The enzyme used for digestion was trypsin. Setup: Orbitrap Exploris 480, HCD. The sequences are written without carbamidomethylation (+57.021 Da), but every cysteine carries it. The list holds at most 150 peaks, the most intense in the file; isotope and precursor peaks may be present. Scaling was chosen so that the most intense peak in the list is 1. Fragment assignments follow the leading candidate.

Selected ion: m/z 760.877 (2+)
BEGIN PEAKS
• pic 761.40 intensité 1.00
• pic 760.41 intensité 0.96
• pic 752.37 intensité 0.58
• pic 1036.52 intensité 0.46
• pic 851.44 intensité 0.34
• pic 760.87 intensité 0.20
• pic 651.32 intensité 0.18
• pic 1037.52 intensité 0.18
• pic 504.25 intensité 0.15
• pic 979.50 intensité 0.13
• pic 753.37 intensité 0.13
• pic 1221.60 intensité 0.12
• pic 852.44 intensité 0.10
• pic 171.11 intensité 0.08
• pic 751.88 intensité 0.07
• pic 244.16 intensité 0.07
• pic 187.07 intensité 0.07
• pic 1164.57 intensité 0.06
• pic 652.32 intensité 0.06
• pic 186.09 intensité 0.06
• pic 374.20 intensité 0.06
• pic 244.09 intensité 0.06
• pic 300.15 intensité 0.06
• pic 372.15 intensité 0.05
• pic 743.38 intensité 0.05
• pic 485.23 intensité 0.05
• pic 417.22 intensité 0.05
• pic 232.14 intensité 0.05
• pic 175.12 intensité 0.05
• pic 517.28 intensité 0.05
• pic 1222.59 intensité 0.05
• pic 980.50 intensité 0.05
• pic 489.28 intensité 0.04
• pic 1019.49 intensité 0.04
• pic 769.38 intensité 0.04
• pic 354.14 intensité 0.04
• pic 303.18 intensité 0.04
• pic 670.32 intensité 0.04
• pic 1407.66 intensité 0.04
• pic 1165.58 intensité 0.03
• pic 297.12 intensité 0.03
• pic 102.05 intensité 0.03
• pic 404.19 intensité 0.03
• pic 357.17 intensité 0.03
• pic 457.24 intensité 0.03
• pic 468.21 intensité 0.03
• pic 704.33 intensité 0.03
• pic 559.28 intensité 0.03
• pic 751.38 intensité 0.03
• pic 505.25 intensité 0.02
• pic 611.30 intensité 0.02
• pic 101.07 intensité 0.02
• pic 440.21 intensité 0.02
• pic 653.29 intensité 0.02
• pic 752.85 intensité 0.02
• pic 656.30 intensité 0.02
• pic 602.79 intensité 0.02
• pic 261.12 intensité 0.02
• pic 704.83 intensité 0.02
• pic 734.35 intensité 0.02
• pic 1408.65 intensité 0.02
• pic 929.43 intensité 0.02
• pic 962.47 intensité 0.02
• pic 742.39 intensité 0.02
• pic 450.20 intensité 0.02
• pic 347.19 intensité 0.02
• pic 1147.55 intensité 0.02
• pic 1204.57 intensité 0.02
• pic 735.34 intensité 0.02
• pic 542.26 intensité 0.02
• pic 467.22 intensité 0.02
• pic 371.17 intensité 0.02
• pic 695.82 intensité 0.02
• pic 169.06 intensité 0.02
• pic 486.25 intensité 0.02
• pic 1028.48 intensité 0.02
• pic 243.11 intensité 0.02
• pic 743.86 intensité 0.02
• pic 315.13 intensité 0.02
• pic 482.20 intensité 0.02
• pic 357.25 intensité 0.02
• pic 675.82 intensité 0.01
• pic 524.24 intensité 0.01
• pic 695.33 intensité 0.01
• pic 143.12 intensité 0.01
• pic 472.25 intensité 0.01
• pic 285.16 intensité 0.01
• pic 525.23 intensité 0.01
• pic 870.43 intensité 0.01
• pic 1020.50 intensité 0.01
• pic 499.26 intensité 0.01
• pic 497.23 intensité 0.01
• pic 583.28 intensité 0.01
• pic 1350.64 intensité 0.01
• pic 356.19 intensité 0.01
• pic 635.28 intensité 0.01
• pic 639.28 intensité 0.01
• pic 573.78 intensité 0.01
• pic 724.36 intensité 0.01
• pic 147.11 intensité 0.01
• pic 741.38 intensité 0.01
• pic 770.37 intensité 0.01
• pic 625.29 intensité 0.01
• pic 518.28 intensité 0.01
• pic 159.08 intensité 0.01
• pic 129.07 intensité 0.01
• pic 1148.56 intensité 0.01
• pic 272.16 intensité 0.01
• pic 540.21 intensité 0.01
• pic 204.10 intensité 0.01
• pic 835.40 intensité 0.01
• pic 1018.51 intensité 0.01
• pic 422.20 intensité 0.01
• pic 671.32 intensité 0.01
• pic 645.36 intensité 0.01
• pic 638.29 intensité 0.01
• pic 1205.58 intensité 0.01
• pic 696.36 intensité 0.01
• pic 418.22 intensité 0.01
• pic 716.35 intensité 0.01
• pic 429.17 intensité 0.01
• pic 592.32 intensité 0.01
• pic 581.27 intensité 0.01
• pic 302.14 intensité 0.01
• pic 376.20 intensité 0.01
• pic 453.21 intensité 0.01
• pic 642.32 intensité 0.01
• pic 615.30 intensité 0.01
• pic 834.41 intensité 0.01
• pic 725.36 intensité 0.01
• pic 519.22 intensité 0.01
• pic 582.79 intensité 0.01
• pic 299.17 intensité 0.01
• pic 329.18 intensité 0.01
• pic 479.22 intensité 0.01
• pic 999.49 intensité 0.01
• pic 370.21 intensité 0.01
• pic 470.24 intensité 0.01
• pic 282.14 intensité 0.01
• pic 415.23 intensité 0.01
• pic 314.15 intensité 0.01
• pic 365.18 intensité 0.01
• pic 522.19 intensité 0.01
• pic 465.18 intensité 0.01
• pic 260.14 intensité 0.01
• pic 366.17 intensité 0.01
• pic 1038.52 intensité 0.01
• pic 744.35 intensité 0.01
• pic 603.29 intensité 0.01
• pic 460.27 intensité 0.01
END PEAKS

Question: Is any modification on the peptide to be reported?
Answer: Negative.

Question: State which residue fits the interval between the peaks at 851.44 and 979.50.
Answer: Between the peaks lies a gap of 128.06, matching glutamine (Q), for which the residue mass is 128.06.

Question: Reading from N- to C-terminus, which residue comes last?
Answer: R, arginine.

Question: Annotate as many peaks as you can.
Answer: 175.12 y1 +R; 232.14 y2 +G; 303.18 y3 +A; 417.22 y4 +N; 504.25 y5 +S; 651.32 y6 +F; 752.37 y7 +T; 851.44 y8 +V; 979.50 y9 +Q; 1036.52 y10 +G; 1164.57 y11 +Q; 582.79 y11++; 1221.60 y12 +G; 611.30 y12++; 1350.64 y13 +E; 675.82 y13++; 1407.66 y14 +G; 704.33 y14++; 171.11 b2 +IG; 300.15 b3 +E; 357.17 b4 +G; 485.23 b5 +Q; 542.26 b6 +G; 670.32 b7 +Q; 769.38 b8 +V; 870.43 b9 +T; 734.35 y7-H2O; 735.34 y7-NH3; 834.41 y8-NH3; 962.47 y9-NH3; 1018.51 y10-H2O; 1019.49 y10-NH3; 1147.55 y11-NH3; 573.78 y11-H2O++; 1204.57 y12-NH3; 602.79 y12-NH3++; 695.33 y14-H2O++; 695.82 y14-NH3++; 282.14 b3-H2O; 467.22 b5-H2O; 468.21 b5-NH3; 524.24 b6-H2O; 525.23 b6-NH3; 653.29 b7-NH3; 751.38 b8-H2O; 999.49 b10-H2O; 143.12 a2; 272.16 a3; 329.18 a4; 457.24 a5; 642.32 a7; 741.38 a8; 760.87 parent++; 129.07 int AG; 159.08 int GE-CO; 169.06 int GE-H2O; 186.09 int GQ; 187.07 int GE; 243.11 int GQG; 244.09 int GEG; 285.16 int GQV; 297.12 int EGQ-H2O; 314.15 int QGQ; 315.13 int EGQ; 371.17 int GQGQ; 372.15 int GEGQ; 450.20 int TFSN; 101.07 imm Q; 102.05 imm E; 418.22 y4 isotope; 505.25 y5 isotope; 603.29 y12-NH3++ isotope; 652.32 y6 isotope; 671.32 b7 isotope; 704.83 y14++ isotope; 753.37 y7 isotope; 852.44 y8 isotope; 980.50 y9 isotope; 1020.50 y10-NH3 isotope; 1037.52 y10 isotope; 1038.52 y10 2nd isotope; 1148.56 y11-NH3 isotope; 1165.58 y11 isotope; 1205.58 y12-NH3 isotope; 1222.59 y12 isotope; 1408.65 y14 isotope

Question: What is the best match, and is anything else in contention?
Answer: IGEGQGQVTFSNAGR 99%

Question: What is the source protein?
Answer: 2-dehydro-3-deoxyphosphooctonate aldolase (kdsA, Q1MH37, Rhizobium johnstonii), residues 11 to 25; number of other genes with the same peptide: 1.

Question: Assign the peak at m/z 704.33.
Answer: m/z 704.33 is labelled y14++, which refers to the last 14 residues (GEGQGQVTFSNAGR), charge 2+.

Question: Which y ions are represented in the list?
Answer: y1, y2, y3, y4, y5, y6, y7, y8, y9, y10, y11, y12, y13 and y14.

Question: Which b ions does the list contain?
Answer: b2, b3, b4, b5, b6, b7, b8 and b9.